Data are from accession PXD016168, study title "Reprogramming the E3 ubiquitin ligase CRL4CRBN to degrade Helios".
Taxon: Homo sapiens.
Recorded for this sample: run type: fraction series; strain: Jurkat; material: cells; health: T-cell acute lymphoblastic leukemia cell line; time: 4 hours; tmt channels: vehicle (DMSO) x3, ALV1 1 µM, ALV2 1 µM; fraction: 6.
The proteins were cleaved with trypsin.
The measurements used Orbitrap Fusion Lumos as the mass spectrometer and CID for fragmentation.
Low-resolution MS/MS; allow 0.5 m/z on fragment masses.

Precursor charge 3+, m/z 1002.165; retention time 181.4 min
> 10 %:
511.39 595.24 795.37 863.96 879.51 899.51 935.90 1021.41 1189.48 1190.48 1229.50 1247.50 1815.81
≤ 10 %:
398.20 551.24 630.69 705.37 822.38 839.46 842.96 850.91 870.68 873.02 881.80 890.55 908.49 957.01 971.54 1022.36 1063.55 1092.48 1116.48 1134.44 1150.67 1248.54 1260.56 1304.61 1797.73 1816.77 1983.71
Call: ETLFTLDDQALGPELTAPAPEPPAEEPR
Reliability: 0.90
Modified residues: none | Molecular formula: C133H206N32O47 | Cleavages seen: 11 of 27 | Protein: Conserved oligomeric Golgi complex subunit 8 (COG8, Q96MW5) | Residues the ladder does not order: E1-L6, D7-Q9, P13-L15, P20-E21, P22-R28
Interpreted peaks:
y7	795.37
y7²⁺	398.20
y9 +PE	1021.41
y9²⁺	511.39
y10 +A	1092.48
y11 +P	1189.48
y11²⁺	595.24
y12 +A	1260.56
y12²⁺	630.69
y16²⁺	850.91
y17²⁺ +G	879.51
y18²⁺ +L	935.90
y19²⁺ +A	971.54
y22²⁺ +DDQ	1150.67
b6	705.37
b9 +DDQ	1063.55
b10 +A	1134.44
b11 +L	1247.50
b12 +G	1304.61
b15²⁺ +PEL	822.38
b16²⁺ +T	873.02
b17 +A	1815.81
b17²⁺	908.49
b18²⁺ +P	957.01
b10-H2O	1116.48
b11-H2O	1229.50
b16-H2O²⁺	863.96
b17-H2O	1797.73
b17-H2O²⁺	899.51
y9 13C	1022.36
y11 13C	1190.48
b17 13C	1816.77